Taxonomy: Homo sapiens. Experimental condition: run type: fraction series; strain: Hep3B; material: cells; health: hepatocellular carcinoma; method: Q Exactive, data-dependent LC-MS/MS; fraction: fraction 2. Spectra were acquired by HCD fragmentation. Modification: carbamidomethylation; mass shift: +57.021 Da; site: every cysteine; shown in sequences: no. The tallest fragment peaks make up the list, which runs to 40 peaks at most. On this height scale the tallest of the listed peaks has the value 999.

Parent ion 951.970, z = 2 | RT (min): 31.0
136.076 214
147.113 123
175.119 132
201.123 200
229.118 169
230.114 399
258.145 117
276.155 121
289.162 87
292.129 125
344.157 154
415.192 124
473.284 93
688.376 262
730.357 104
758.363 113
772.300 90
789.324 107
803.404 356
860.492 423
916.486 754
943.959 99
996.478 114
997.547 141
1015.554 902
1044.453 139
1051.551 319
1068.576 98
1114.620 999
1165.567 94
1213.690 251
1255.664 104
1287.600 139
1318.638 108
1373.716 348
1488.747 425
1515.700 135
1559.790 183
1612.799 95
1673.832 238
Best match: TQNADCVVVLDNTALNR
Match probability: 99%
Modified residues: only the fixed ones
Elemental formula: C77H131N25O29S
Calculated mass: 1901.9265 Da
Matched intensity: 70%
Cleavages seen: 13 of 16
Order not shown by the fragments: T1-Q2, N12-T13, A14-L15
Ions assigned: y10 (1114.620) | y9 (1015.554) | y8 (916.486) | y13 (1488.747) | b2 (230.114) | y7 (803.404) | y12 (1373.716) | y6 (688.376) | y11 (1213.690) | y15 (1673.832) | int LD-28 (201.123) | y14 (1559.790) | int LD (229.118) | b3 (344.157) | y9-18 (997.547) | y1 (175.119) | b4 (415.192) | b7 (789.324) | y4 (473.284) | b7-17 (772.300) | y2 (289.162)